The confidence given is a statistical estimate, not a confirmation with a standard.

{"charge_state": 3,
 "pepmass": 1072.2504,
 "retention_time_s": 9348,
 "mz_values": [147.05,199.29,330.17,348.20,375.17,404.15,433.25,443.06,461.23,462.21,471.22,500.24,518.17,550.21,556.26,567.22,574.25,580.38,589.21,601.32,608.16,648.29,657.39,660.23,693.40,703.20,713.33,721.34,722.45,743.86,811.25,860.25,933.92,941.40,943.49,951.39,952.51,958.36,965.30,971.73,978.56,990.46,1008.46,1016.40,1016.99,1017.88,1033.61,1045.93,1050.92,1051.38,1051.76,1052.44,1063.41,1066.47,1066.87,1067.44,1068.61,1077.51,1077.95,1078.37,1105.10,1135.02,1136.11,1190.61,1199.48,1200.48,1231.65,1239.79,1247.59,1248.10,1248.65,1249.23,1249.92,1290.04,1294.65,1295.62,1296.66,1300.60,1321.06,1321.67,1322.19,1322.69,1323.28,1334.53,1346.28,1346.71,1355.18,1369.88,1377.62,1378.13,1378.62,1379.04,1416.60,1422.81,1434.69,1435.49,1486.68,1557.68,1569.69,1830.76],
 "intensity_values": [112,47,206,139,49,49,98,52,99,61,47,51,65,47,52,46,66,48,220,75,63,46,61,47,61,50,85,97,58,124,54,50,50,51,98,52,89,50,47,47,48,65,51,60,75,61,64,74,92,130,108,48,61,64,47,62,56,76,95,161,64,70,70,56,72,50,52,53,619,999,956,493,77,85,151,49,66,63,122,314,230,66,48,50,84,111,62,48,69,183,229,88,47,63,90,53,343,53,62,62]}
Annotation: 375.17 -> y3 +VTR, 713.33 -> y7, 1294.65 -> y12, 1422.81 -> y13 +Q, 1569.69 -> y14 +F, 1077.95 -> y19++, 1248.10 -> y22++ +PEN, 1321.67 -> y23++ +M[Oxidation], 1378.13 -> y24++ +L, 1434.69 -> y25++ +I, 348.20 -> b3 +FSL, 461.23 -> b4 +I, 574.25 -> b5 +L, 721.34 -> b6 +M[Oxidation], 330.17 -> b3-H2O, 433.25 -> a4, 722.45 -> b6 isotope, 1295.62 -> y12 isotope
Peptide: FSLILM[Oxidation]PENPILFNFQPLKQDLGPAVTR
How sure: very likely
Next best: none found
Elemental formula: C150H236N36O40S
Theoretical neutral mass: 3213.7260 Da
Error: +1.0 ppm
Explained intensity: 27%
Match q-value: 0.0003
Species: Mus musculus
Measured neutral mass: 3213.729 Da

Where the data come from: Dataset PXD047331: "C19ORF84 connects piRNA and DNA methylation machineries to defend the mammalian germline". The biological source of the sample is Mus musculus. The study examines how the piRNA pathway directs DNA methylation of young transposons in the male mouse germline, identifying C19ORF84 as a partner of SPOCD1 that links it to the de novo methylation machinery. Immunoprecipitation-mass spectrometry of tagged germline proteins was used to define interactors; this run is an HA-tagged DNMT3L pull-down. The digest was prepared with trypsin. Fragmentation by HCD; spectra measured on Orbitrap Fusion Lumos. MS2 resolution: low (0.5 m/z tolerance).